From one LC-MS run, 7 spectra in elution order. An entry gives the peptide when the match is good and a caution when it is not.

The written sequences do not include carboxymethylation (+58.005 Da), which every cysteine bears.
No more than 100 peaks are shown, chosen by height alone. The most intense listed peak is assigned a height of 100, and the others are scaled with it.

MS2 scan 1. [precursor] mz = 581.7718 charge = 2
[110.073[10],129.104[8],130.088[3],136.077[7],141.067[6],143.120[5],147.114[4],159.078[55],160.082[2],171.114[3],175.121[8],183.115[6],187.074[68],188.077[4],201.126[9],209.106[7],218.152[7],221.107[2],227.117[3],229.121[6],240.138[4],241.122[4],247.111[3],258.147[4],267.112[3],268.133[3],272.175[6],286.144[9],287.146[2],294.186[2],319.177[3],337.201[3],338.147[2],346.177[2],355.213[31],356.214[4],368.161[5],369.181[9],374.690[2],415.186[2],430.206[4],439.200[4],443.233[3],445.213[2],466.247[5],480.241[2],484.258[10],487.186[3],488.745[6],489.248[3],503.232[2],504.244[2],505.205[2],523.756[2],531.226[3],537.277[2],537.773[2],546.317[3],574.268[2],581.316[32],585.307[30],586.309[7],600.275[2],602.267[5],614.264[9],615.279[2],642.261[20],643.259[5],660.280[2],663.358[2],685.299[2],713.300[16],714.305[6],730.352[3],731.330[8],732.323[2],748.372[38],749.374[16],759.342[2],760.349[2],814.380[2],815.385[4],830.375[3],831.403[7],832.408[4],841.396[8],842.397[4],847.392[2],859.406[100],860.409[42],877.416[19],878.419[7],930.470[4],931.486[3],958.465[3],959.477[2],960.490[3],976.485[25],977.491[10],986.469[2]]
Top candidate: DAVT[Formyl]YTEHAK
Estimated probability: 90%
Intensity explained: 70%
Precursor neutral mass: 1161.529 Da
Peaks accounted for: 147.114 [y1]; 218.152 [y2]; 355.213 [y3]; 484.258 [y4]; 585.307 [y5]; 748.372 [y6]; 374.690 [y6^2]; 877.416 [y7]; 976.485 [y8]; 488.745 [y8^2]; 187.074 [b2]; 286.144 [b3]; 415.186 [b4]; 129.104 [y1-H2O]; 130.088 [y1-NH3]; 201.126 [y2-NH3]; 337.201 [y3-H2O]; 466.247 [y4-H2O]; 859.406 [y7-H2O]; 430.206 [y7-H2O^2]; 268.133 [b3-H2O]; 159.078 [a2]; 258.147 [a3]; 143.120 [internal AV-CO]; 171.114 [internal AV]; 209.106 [internal HA]; 229.121 [internal VT[Formyl]]; 267.112 [internal EH]; 368.161 [internal TEH]; 439.200 [internal TEHA]; 531.226 [internal YTEH]; 110.073 [Imm-H]; 136.077 [Imm-Y]; 160.082 [a2 M+1]; 188.077 [b2 M+1]; 287.146 [b3 M+1]; 356.214 [y3 M+1]; 489.248 [y8^2 M+1]; 586.309 [y5 M+1]; 749.374 [y6 M+1]; 860.409 [y7-H2O M+1]; 878.419 [y7 M+1]; 977.491 [y8 M+1]

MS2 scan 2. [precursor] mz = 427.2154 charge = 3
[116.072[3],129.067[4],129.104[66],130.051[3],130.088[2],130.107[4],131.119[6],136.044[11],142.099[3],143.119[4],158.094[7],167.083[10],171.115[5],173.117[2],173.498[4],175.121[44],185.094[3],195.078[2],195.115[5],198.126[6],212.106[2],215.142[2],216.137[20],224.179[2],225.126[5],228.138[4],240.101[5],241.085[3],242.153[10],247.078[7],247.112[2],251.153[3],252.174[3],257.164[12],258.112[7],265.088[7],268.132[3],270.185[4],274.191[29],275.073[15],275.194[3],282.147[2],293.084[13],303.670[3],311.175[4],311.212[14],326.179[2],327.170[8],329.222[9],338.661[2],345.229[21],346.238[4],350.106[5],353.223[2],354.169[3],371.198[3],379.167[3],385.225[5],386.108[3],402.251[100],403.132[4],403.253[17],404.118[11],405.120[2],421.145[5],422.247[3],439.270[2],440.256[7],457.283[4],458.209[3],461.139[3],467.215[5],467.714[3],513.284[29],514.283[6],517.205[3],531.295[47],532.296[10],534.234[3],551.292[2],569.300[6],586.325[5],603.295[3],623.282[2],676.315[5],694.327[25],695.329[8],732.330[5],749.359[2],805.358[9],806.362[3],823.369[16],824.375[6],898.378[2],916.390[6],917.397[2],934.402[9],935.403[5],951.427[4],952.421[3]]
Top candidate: SKLQEM[Dioxidation]EGAVR
Estimated probability: 90%
Intensity explained: 72%
Precursor neutral mass: 1278.624 Da
Peaks accounted for: 175.121 [y1]; 274.191 [y2]; 345.229 [y3]; 173.117 [y3^2]; 402.251 [y4]; 531.295 [y5]; 694.327 [y6]; 823.369 [y7]; 951.427 [y8]; 216.137 [b2]; 329.222 [b3]; 457.283 [b4]; 586.325 [b5]; 749.359 [b6]; 158.094 [y1-NH3]; 257.164 [y2-NH3]; 385.225 [y4-NH3]; 513.284 [y5-H2O]; 676.315 [y6-H2O]; 338.661 [y6-H2O^2]; 805.358 [y7-H2O]; 934.402 [y8-NH3]; 467.215 [y8-H2O^2]; 198.126 [b2-H2O]; 311.212 [b3-H2O]; 439.270 [b4-H2O]; 440.256 [b4-NH3]; 569.300 [b5-NH3]; 732.330 [b6-NH3]; 129.067 [internal GA]; 143.119 [internal AV-CO]; 171.115 [internal AV]; 228.138 [internal GAV]; 240.101 [internal QE-H2O]; 242.153 [internal LQ]; 258.112 [internal QE]; 265.088 [internal EM[Dioxidation]-CO]; 275.073 [internal EM[Dioxidation]-H2O]; 293.084 [internal EM[Dioxidation]]; 350.106 [internal M[Dioxidation]EG]; 371.198 [internal LQE]; 403.132 [internal QEM[Dioxidation]-H2O]; 421.145 [internal QEM[Dioxidation]]; 275.194 [y2 M+1]; 403.253 [y4 M+1]; 467.714 [y8-H2O^2 M+1]; 514.283 [y5-H2O M+1]; 532.296 [y5 M+1]; 695.329 [y6 M+1]; 806.362 [y7-H2O M+1]; 824.375 [y7 M+1]; 935.403 [y8-NH3 M+1]

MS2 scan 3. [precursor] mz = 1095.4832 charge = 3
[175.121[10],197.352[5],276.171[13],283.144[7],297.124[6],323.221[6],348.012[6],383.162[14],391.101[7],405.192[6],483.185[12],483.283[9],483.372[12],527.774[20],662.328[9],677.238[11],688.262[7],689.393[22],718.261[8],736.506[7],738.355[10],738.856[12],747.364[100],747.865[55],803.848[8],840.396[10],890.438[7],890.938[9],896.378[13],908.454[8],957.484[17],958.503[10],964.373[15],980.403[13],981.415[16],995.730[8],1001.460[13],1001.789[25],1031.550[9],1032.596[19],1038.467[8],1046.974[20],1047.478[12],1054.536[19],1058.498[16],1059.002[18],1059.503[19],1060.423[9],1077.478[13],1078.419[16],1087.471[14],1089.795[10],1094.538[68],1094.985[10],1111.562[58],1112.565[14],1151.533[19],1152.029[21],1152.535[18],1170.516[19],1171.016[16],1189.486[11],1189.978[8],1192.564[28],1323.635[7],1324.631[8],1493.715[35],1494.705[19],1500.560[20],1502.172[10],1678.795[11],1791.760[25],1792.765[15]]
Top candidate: GPAGPP[Oxidation]GGP[Oxidation]GDKGDP[Oxidation]GEDGQP[Oxidation]GPDGPP[Oxidation]GPAGTTGQR
Estimated probability: 35%
Precursor neutral mass: 3283.428 Da
Peaks accounted for: 175.121 [y1]; 957.484 [y10]; 1054.536 [y11]; 527.774 [y11^2]; 1111.562 [y12]; 1323.635 [y14]; 662.328 [y14^2]; 1493.715 [y16]; 747.364 [y16^2]; 1678.795 [y18]; 1046.974 [y22^2]; 283.144 [b4]; 803.848 [b18^2]; 1791.760 [b20]; 896.378 [b20^2]; 981.415 [b22^2]; 1087.471 [b24^2]; 738.355 [y16-H2O^2]; 738.856 [y16-NH3^2]; 1038.467 [y22-NH3^2]; 383.162 [internal P[Oxidation]GPD]; 747.865 [y16^2 M+1]; 1047.478 [y22^2 M+1]; 1112.565 [y12 M+1]; 1324.631 [y14 M+1]; 1792.765 [b20 M+1]

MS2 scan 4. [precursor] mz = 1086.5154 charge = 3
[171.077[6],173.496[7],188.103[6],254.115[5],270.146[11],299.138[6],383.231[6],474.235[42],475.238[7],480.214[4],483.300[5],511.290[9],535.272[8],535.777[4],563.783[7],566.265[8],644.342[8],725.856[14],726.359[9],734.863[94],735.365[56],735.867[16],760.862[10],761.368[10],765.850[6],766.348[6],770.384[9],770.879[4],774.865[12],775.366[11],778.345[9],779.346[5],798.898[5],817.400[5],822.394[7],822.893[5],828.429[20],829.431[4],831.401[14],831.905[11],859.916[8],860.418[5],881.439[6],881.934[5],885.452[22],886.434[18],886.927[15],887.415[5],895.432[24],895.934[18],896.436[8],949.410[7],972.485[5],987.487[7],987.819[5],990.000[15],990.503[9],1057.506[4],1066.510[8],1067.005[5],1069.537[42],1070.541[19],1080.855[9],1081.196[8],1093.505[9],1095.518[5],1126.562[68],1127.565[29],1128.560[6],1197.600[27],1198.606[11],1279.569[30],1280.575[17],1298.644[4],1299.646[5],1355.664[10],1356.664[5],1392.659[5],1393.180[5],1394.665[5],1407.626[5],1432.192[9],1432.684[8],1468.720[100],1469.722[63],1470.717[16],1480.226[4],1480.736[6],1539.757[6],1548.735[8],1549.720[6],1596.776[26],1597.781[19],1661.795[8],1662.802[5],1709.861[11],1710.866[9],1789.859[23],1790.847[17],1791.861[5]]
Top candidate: GPSGPP[Oxidation]GP[Oxidation]DGNKGEP[Oxidation]GVLGAP[Oxidation]GTAGPSGPSGLP[Oxidation]GER
Estimated probability: 70%
Precursor neutral mass: 3256.524 Da
Peaks accounted for: 474.235 [y4]; 644.342 [y6]; 828.429 [y8]; 885.452 [y9]; 972.485 [y10]; 1069.537 [y11]; 535.272 [y11^2]; 1126.562 [y12]; 563.783 [y12^2]; 1197.600 [y13]; 1298.644 [y14]; 1355.664 [y15]; 1468.720 [y16]; 734.863 [y16^2]; 1539.757 [y17]; 770.384 [y17^2]; 1596.776 [y18]; 798.898 [y18^2]; 1709.861 [y19]; 990.000 [y22^2]; 1480.226 [y32^2]; 299.138 [b4]; 566.265 [b7]; 1093.505 [b12]; 1279.569 [b14]; 774.865 [b17^2]; 1661.795 [b18]; 831.401 [b18^2]; 859.916 [b19^2]; 1789.859 [b20]; 895.432 [b20^2]; 1066.510 [b24^2]; 1392.659 [b32^2]; 725.856 [y16-H2O^2]; 761.368 [y17-H2O^2]; 765.850 [b17-H2O^2]; 822.394 [b18-H2O^2]; 886.434 [b20-H2O^2]; 1057.506 [b24-H2O^2]; 1080.855 [p-NH3^3]; 171.077 [internal P[Oxidation]G]; 270.146 [internal P[Oxidation]GV]; 383.231 [internal P[Oxidation]GVL]; 511.290 [internal P[Oxidation]GVLGA]; 475.238 [y4 M+1]; 535.777 [y11^2 M+1]; 726.359 [y16-H2O^2 M+1]; 735.365 [y16^2 M+1]; 735.867 [y16^2 M+2]; 766.348 [b17-H2O^2 M+1]; 770.879 [y17^2 M+1]; 775.366 [b17^2 M+1]; 822.893 [b18-H2O^2 M+1]; 829.431 [y8 M+1]; 831.905 [b18^2 M+1]; 860.418 [b19^2 M+1]; 895.934 [b20^2 M+1]; 896.436 [b20^2 M+2]; 990.503 [y22^2 M+1]; 1067.005 [b24^2 M+1]; 1070.541 [y11 M+1]; 1081.196 [p-NH3^3 M+1]; 1127.565 [y12 M+1]; 1128.560 [y12 M+2]; 1198.606 [y13 M+1]; 1280.575 [b14 M+1]; 1299.646 [y14 M+1]; 1356.664 [y15 M+1]; 1469.722 [y16 M+1]; 1470.717 [y16 M+2]; 1480.736 [y32^2 M+1]; 1597.781 [y18 M+1]; 1662.802 [b18 M+1]; 1710.866 [y19 M+1]

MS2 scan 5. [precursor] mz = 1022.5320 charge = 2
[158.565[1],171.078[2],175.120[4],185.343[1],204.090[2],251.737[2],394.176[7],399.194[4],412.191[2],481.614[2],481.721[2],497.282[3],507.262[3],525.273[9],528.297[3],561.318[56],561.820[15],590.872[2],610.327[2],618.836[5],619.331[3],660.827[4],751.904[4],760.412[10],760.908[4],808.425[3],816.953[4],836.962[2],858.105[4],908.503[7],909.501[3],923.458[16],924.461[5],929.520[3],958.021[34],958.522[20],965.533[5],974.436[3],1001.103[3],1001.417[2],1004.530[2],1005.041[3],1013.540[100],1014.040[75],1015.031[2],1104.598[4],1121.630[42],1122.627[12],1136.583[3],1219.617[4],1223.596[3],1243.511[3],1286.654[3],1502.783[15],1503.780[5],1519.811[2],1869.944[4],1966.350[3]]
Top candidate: EGPAGLP[Oxidation]GIDGRP[Oxidation]GPIGPAGAR
Estimated probability: 35%
Precursor neutral mass: 2043.049 Da
Peaks accounted for: 175.120 [y1]; 528.297 [y6]; 908.503 [y10]; 1121.630 [y12]; 561.318 [y12^2]; 618.836 [y13^2]; 1519.811 [y16]; 760.412 [y16^2]; 816.953 [y17^2]; 929.520 [y20^2]; 958.021 [y21^2]; 412.191 [b5]; 525.273 [b6]; 808.425 [b9]; 923.458 [b10]; 1136.583 [b12]; 1104.598 [y12-NH3]; 610.327 [y13-NH3^2]; 1502.783 [y16-NH3]; 751.904 [y16-NH3^2]; 394.176 [b5-H2O]; 507.262 [b6-H2O]; 1013.540 [p-H2O^2]; 171.078 [internal P[Oxidation]G]; 399.194 [internal P[Oxidation]GID]; 561.820 [y12^2 M+1]; 760.908 [y16^2 M+1]; 909.501 [y10 M+1]; 924.461 [b10 M+1]; 958.522 [y21^2 M+1]; 1014.040 [p-H2O^2 M+1]; 1122.627 [y12 M+1]; 1503.780 [y16-NH3 M+1]

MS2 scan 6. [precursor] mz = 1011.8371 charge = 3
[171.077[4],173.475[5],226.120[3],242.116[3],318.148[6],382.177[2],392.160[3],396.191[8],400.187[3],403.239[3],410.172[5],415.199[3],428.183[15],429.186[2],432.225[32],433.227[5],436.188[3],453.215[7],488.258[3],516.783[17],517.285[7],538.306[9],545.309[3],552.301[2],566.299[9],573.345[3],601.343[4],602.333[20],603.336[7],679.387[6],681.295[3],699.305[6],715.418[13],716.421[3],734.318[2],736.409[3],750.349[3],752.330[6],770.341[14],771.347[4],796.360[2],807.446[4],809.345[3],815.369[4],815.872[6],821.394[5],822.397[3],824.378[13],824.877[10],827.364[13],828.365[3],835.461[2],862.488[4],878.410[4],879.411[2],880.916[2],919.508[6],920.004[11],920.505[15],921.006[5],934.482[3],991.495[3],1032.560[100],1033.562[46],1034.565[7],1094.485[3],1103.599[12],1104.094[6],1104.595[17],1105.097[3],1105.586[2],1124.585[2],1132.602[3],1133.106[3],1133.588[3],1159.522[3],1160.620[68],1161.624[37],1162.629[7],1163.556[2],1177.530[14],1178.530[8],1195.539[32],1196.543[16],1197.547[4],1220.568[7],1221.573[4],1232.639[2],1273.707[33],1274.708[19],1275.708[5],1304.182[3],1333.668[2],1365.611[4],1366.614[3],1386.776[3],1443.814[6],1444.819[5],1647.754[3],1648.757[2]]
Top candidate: GPSGEP[Oxidation]GTAGPP[Oxidation]GTP[Oxidation]GPQGILGAP[Oxidation]GFLGLP[Oxidation]GSR
Estimated probability: 70%
Precursor neutral mass: 3032.489 Da
Peaks accounted for: 432.225 [y4]; 545.309 [y5]; 602.333 [y6]; 715.418 [y7]; 862.488 [y8]; 919.508 [y9]; 1032.560 [y10]; 516.783 [y10^2]; 1103.599 [y11]; 552.301 [y11^2]; 1160.620 [y12]; 1273.707 [y13]; 1443.814 [y15]; 920.004 [y19^2]; 1132.602 [y24^2]; 242.116 [b3]; 428.183 [b5]; 699.305 [b8]; 770.341 [b9]; 827.364 [b10]; 1094.485 [b13]; 1195.539 [b14]; 1365.611 [b16]; 1647.754 [b19]; 415.199 [y4-NH3]; 410.172 [b5-H2O]; 681.295 [b8-H2O]; 752.330 [b9-H2O]; 809.345 [b10-H2O]; 1177.530 [b14-H2O]; 400.187 [a5]; 171.077 [internal P[Oxidation]G]; 226.120 [internal PQ]; 318.148 [internal P[Oxidation]GF]; 396.191 [internal P[Oxidation]GPQ]; 453.215 [internal P[Oxidation]GPQG]; 488.258 [internal P[Oxidation]GFLG]; 566.299 [internal P[Oxidation]GPQGI]; 601.343 [internal P[Oxidation]GFLGL]; 429.186 [b5 M+1]; 433.227 [y4 M+1]; 517.285 [y10^2 M+1]; 603.336 [y6 M+1]; 716.421 [y7 M+1]; 771.347 [b9 M+1]; 828.365 [b10 M+1]; 920.505 [y19^2 M+1]; 921.006 [y19^2 M+2]; 1033.562 [y10 M+1]; 1034.565 [y10 M+2]; 1133.106 [y24^2 M+1]; 1161.624 [y12 M+1]; 1162.629 [y12 M+2]; 1178.530 [b14-H2O M+1]; 1196.543 [b14 M+1]; 1197.547 [b14 M+2]; 1274.708 [y13 M+1]; 1275.708 [y13 M+2]; 1366.614 [b16 M+1]; 1444.819 [y15 M+1]; 1648.757 [b19 M+1]

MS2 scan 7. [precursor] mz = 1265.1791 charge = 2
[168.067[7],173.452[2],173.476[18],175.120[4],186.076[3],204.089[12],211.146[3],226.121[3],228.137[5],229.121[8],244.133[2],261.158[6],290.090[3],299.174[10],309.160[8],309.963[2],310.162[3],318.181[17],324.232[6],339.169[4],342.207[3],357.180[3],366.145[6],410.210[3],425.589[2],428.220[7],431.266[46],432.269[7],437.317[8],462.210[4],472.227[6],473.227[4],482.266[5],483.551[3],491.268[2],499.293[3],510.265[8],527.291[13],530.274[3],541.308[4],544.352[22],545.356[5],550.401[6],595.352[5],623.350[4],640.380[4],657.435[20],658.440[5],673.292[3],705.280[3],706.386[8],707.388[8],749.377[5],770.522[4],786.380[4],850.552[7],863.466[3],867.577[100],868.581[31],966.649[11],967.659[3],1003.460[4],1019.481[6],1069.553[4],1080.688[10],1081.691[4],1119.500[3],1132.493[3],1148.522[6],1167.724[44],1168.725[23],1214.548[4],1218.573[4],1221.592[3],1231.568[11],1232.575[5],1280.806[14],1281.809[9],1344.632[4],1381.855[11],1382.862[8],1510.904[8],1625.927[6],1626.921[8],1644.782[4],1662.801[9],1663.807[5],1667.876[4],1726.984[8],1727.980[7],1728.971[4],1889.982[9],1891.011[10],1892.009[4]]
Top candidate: VELNALM[Dioxidation]TDETISNVPILILGNK
Estimated probability: 90%
Intensity explained: 75%
Protein: Small COPII coat GTPase SAR1A (SAR1A, Q52NJ3)
Organism: Sus scrofa
Precursor neutral mass: 2528.344 Da
Peaks accounted for: 261.158 [y2]; 318.181 [y3]; 431.266 [y4]; 544.352 [y5]; 657.435 [y6]; 770.522 [y7]; 867.577 [y8]; 966.649 [y9]; 1080.688 [y10]; 1167.724 [y11]; 1280.806 [y12]; 1381.855 [y13]; 1510.904 [y14]; 1625.927 [y15]; 1726.984 [y16]; 229.121 [b2]; 342.207 [b3]; 527.291 [b5]; 640.380 [b6]; 1019.481 [b9]; 1148.522 [b10]; 1662.801 [b15]; 244.133 [y2-NH3]; 850.552 [y8-NH3]; 510.265 [b5-NH3]; 623.350 [b6-NH3]; 786.380 [b7-NH3]; 1231.568 [b11-H2O]; 1644.782 [b15-H2O]; 499.293 [a5]; 211.146 [internal PI]; 228.137 [internal LN]; 299.174 [internal LNA]; 324.232 [internal PIL]; 339.169 [internal ELN-H2O]; 357.180 [internal ELN]; 428.220 [internal ELNA]; 437.317 [internal PILI]; 462.210 [internal NALM[Dioxidation]]; 550.401 [internal PILIL]; 432.269 [y4 M+1]; 545.356 [y5 M+1]; 658.440 [y6 M+1]; 868.581 [y8 M+1]; 967.659 [y9 M+1]; 1081.691 [y10 M+1]; 1168.725 [y11 M+1]; 1232.575 [b11-H2O M+1]; 1281.809 [y12 M+1]; 1382.862 [y13 M+1]; 1626.921 [y15 M+1]; 1663.807 [b15 M+1]; 1727.980 [y16 M+1]; 1728.971 [y16 M+2]

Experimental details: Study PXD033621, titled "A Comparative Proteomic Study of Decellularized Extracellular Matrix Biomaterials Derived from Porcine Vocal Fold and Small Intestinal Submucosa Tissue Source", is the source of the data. The sample was prepared from Sus scrofa. The study compares the proteomes of decellularized extracellular matrix (dECM) biomaterials from two porcine tissue sources. Native vocal fold tissue, vocal fold dECM, and a commercial small intestinal submucosa dECM were each analysed in six runs. Experimental condition: material: small intestinal submucosa; treatment: decellularized (commercial). The enzyme used for digestion was trypsin. Spectra were acquired on Orbitrap Fusion.